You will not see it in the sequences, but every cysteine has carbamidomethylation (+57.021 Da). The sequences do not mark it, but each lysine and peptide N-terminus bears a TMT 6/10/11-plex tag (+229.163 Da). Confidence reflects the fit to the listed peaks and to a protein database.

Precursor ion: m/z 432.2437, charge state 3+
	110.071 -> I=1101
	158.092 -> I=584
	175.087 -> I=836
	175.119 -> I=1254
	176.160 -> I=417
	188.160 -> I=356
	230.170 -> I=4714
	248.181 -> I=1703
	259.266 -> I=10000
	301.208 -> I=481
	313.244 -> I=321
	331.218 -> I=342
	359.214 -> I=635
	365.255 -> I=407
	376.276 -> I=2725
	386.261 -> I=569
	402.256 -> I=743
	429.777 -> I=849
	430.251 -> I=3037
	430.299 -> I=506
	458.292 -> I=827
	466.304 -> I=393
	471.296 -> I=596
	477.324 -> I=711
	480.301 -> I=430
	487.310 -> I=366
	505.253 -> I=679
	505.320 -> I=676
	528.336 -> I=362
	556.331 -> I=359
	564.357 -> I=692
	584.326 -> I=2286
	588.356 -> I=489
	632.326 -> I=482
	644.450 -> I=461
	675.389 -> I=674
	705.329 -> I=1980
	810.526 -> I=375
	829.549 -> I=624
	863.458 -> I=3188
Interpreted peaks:
  376.28 y1
  477.32 y2
  564.36 y3
  301.21 b1
  430.25 b2
  584.33 b4
  402.26 a2
  556.33 a4
  230.17 whole tag
Suggested sequence: AEPGM(ox)STK (90%)
Modified residues: oxidation on M5; Calculated mass: 1293.7004 Da; Intensity explained: 33%; Residues the ladder does not order: P3-G4

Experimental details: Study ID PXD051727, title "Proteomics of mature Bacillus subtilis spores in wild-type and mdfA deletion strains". Sample origin: Bacillus subtilis PY79. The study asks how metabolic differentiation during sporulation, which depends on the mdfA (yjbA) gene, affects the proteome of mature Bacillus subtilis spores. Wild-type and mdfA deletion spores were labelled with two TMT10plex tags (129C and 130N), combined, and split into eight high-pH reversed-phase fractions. Recorded for this sample: strain: PY79; material: mature spores; extract: high pH reversed-phase peptide fraction; fraction: 3. Digestion protease: trypsin. The mass spectrometer used for acquisition was Orbitrap Fusion.